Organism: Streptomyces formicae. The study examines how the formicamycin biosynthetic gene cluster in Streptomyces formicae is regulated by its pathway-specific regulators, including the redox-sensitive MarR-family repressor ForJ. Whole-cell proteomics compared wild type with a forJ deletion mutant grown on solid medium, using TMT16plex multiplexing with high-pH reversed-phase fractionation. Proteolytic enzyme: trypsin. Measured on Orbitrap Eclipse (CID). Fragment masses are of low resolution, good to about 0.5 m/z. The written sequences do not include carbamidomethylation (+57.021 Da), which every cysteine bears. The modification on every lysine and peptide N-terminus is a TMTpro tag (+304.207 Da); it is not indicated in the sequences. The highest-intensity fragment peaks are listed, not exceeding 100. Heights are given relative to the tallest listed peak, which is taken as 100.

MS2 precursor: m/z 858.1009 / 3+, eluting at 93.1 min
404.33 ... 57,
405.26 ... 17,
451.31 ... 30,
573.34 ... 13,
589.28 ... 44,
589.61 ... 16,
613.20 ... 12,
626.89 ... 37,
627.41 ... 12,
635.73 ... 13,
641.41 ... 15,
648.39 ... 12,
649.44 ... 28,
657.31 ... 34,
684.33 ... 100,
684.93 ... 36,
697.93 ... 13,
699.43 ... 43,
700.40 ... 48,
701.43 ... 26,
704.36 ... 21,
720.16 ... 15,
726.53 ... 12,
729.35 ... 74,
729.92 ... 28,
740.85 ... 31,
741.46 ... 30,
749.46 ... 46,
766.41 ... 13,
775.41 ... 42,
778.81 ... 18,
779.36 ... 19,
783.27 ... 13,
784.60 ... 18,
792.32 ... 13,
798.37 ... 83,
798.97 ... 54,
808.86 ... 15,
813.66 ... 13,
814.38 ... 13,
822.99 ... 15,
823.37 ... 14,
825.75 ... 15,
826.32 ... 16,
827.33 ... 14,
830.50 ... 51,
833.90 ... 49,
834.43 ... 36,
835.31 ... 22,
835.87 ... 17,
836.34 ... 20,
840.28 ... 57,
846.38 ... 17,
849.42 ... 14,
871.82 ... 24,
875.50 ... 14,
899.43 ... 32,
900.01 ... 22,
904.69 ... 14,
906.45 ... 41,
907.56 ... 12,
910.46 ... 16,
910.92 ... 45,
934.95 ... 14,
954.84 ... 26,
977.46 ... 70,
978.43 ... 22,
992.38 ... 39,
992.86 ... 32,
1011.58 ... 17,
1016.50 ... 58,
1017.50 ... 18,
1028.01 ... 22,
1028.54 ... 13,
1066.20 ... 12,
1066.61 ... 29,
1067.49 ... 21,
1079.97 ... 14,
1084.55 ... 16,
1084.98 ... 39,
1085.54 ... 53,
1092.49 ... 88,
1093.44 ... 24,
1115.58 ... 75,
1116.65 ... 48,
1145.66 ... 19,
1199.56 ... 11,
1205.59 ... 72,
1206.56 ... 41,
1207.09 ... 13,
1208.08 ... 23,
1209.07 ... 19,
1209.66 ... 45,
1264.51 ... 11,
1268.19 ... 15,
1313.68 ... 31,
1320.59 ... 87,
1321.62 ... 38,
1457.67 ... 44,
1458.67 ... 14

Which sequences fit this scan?
VPLTDGEVHDLDAMADAITER
Match confidence: near certain, 99%

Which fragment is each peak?
y5 (589.28) | y6 (704.36) | y7 (775.41) | y8 (906.45) | y9 (977.46) | y10 (1092.49) | y11 (1205.59) | y12 (1320.59) | y13 (1457.67) | y13^2 (729.35) | y14^2 (779.36) | y16^2 (871.82) | y20^2 (1084.98) | b1 (404.33) | b5 (830.50) | b7 (1016.50) | b8 (1115.58) | b9^2 (626.89) | b10^2 (684.33) | b11^2 (740.85) | b12^2 (798.37) | b13^2 (833.90) | b14^2 (899.43) | b15^2 (934.95) | b16^2 (992.38) | b18^2 (1084.55) | b20^2 (1199.56) | y8+i (907.56) | y9+i (978.43) | b7+i (1017.50) | y10+i (1093.44) | b8+i (1116.65) | y11+i (1206.56) | y12+i (1321.62) | y13+i (1458.67)

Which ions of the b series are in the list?
b1, b5, b7, b8, b9, b10, b11, b12, b13, b14, b15, b16, b18 and b20.

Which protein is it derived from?
Aromatic amino acid aminotransferase (pat, A0A291QBL9), residues 132 to 152.